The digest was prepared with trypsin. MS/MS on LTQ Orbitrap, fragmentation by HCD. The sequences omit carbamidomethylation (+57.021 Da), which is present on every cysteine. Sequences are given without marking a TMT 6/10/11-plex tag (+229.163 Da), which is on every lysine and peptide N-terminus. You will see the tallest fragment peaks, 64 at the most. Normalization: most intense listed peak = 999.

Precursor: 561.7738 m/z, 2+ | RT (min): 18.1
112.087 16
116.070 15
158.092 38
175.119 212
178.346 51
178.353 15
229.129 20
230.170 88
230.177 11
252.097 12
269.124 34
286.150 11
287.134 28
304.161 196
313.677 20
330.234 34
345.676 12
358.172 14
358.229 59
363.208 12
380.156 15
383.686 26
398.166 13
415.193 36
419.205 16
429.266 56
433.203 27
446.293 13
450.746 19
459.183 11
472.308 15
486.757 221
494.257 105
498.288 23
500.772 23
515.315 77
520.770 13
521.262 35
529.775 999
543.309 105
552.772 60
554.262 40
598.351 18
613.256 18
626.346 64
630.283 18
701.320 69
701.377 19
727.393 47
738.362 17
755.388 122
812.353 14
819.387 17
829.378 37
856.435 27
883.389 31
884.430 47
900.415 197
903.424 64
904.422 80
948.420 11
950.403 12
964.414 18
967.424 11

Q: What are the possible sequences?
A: QANM[Oxidation]EER [0.99]

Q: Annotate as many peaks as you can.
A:
175.119 → y1
304.161 → y2
433.203 → y3
358.229 → b1
429.266 → b2
543.309 → b3
819.387 → b5
948.420 → b6
158.092 → y1-NH3
286.150 → y2-H2O
287.134 → y2-NH3
415.193 → y3-H2O
630.283 → y5-CH4SO
701.320 → y6-CH4SO
626.346 → b4-CH4SO
755.388 → b5-CH4SO
884.430 → b6-CH4SO
330.234 → a1
515.315 → a3
529.775 → p-CH4SO++
552.772 → p-H2O++
112.087 → immonium R-NH3
230.170 → cleaved tag